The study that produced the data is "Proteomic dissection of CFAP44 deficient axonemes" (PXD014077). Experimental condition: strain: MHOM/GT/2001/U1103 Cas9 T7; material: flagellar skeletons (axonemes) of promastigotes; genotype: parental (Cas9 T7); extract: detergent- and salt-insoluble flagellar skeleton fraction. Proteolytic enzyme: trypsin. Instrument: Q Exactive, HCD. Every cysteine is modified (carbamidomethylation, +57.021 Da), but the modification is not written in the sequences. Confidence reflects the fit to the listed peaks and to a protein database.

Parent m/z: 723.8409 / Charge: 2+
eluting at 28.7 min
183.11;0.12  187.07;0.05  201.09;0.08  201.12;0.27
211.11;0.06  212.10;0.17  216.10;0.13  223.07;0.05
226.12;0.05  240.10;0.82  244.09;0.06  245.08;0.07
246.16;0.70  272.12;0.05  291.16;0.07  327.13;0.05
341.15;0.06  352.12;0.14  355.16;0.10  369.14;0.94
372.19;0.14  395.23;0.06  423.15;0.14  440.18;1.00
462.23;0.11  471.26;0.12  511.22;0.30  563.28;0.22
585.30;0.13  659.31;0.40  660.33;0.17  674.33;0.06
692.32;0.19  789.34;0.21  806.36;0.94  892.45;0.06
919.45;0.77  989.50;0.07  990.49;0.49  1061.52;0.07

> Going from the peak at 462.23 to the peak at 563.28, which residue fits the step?
The residue matching the gap of 101.05 is threonine (T), residue mass 101.05.

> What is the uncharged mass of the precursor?
1445.667 Da, found by subtracting 1.00728 from the m/z and multiplying the difference by 2.

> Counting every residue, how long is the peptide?
13 amino acid residues.

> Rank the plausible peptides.
1. QQEAAINETTDAR, 90%

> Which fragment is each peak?
246.16 y2, 462.23 y4, 563.28 y5, 692.32 y6, 806.36 y7, 919.45 y8, 990.49 y9, 1061.52 y10, 789.34 y7-NH3, 240.10 b2-NH3, 369.14 b3-NH3, 440.18 b4-NH3, 511.22 b5-NH3, 187.07 int(DA), 201.09 int(EA), 216.10 int(NE-CO), 244.09 int(NE), 272.12 int(EAA)